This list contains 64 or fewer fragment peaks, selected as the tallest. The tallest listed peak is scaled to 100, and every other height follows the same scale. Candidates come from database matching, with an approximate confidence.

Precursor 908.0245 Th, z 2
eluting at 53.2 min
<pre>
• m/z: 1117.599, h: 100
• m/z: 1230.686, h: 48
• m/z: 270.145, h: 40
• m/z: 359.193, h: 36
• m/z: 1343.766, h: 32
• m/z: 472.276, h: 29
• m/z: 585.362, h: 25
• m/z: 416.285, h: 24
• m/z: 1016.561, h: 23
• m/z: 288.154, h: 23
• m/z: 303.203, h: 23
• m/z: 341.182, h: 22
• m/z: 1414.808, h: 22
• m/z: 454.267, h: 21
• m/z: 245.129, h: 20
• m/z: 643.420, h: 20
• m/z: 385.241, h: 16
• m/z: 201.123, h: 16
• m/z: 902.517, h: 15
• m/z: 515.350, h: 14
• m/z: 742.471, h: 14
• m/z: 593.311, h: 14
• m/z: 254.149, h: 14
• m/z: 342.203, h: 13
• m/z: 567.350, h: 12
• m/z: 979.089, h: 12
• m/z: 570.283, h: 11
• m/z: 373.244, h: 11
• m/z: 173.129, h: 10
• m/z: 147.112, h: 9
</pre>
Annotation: 147.112 [y1+]; 173.129 [a2+]; 201.123 [b2+]; 270.145 [b3-H2O+]; 288.154 [b3+]; 303.203 [y3+]; 359.193 [internal SSLA]; 385.241 [internal SLAL]; 416.285 [y4+]; 454.267 [b5-H2O+]; 472.276 [b5+]; 515.350 [y5+]; 567.350 [b6-H2O+]; 585.362 [b6+]; 643.420 [y6+]; 742.471 [y7+]; 902.517 [y8+]; 1016.561 [y9+]; 1117.599 [y10+]; 1230.686 [y11+]; 1343.766 [y12+]; 1414.808 [y13+]
Hits:
* ISSLALITNC[Carbamidomethyl]VQVLGVK | near certain
Modified residues: carbamidomethylation on C10
Chemical formula: C80H143N21O24S
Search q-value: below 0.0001
Protein's organism: Saccharomyces cerevisiae
Observed mass: 1814.034 Da
Residues the ladder does not order: I1-S2, G15-V16

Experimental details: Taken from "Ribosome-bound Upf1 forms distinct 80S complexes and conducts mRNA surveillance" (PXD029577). Taxon: Saccharomyces cerevisiae. Experimental condition: method: Orbitrap Fusion Lumos, C-terminal FLAG tag dataset. The digestion used trypsin.